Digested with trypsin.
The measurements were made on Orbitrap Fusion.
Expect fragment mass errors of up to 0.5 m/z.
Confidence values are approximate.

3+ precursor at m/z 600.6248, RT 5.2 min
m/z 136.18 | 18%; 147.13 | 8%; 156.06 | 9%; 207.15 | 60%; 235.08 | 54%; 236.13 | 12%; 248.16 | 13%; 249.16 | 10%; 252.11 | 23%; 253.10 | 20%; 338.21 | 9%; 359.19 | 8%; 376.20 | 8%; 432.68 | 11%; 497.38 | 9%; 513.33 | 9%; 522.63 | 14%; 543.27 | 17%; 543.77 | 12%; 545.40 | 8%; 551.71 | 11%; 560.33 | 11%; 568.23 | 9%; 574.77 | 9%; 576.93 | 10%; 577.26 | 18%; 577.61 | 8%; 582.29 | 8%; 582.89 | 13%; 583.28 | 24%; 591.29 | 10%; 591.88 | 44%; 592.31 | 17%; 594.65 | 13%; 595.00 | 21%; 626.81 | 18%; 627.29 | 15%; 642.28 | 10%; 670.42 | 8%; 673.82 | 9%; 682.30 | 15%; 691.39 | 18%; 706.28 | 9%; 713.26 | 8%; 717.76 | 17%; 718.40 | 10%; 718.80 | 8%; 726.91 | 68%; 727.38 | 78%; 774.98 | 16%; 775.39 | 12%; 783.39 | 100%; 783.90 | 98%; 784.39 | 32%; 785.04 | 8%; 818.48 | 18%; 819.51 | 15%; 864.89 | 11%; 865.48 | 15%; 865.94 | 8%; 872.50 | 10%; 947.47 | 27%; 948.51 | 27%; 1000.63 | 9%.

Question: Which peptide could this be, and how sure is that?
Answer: {"AYIAEHDKTEEHQTK": 0.99}

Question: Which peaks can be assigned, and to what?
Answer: [(147.13, "y1+"), (248.16, "y2+"), (376.20, "y3+"), (513.33, "y4+"), (642.28, "y5+"), (872.50, "y7+"), (1000.63, "y8+"), (626.81, "y10++"), (691.39, "y11++"), (726.91, "y12++"), (783.39, "y13++"), (864.89, "y14++"), (235.08, "b2+"), (359.19, "y3-NH3+"), (818.48, "b14-H2O++"), (207.15, "a2+"), (136.18, "immonium Y")]

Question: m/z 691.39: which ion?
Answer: m/z 691.39 corresponds to y11++, i.e. the last 11 residues (EHDKTEEHQTK), charge 2+.

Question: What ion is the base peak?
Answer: Ion: y13++. m/z: 783.39. Corresponds to the last 13 residues (IAEHDKTEEHQTK), charge 2+.